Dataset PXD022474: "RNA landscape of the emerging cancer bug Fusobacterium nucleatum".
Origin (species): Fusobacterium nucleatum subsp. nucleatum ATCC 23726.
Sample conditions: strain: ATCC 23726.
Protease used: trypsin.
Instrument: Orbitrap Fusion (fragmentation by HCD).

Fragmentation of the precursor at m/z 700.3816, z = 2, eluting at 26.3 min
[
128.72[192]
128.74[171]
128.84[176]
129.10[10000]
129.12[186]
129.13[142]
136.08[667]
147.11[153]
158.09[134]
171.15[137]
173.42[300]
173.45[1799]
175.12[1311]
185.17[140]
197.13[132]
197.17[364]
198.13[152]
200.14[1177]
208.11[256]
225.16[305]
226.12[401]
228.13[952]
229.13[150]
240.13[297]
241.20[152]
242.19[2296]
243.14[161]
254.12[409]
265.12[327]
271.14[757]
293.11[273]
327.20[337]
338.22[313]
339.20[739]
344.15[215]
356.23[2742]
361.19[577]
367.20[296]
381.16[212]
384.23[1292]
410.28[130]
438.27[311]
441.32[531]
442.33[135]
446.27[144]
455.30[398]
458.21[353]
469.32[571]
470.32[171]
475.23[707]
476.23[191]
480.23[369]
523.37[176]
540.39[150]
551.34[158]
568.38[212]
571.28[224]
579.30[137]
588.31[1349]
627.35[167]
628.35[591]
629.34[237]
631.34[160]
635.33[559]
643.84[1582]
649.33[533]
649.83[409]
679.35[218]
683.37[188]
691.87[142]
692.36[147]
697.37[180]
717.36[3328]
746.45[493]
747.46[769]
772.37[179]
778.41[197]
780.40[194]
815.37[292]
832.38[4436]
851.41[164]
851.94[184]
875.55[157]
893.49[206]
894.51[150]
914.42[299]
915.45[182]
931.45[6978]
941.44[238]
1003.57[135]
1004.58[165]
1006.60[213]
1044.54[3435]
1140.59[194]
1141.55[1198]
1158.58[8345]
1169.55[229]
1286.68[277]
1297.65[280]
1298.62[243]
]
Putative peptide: IKNIVDELNGER
Estimated confidence: 0.99
Elemental formula: C59H102N18O21 | Theoretical neutral mass: 1398.7467 Da | Precursor error: +1.4 ppm | Share of listed intensity explained: 60% | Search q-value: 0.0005 | Measured neutral mass: 1398.749 Da
Identified fragments: y1 at 175.12, y3 at 361.19, y4 at 475.23, y5 at 588.31, y6 at 717.36, y7 at 832.38, y8 at 931.45, y9 at 1044.54, y10 at 1158.58, y11 at 1286.68, y11(2+) at 643.84, b2 at 242.19, b3 at 356.23, b4 at 469.32, y1-NH3 at 158.09, y4-NH3 at 458.21, y5-NH3 at 571.28, y8-NH3 at 914.42, y10-NH3 at 1141.55, y11-NH3(2+) at 635.33, b2-NH3 at 225.16, b3-H2O at 338.22, b3-NH3 at 339.20, a4 at 441.32, parent-NH3(2+) at 691.87, internal NI-CO at 200.14, internal NI at 228.13, internal KNIV at 455.30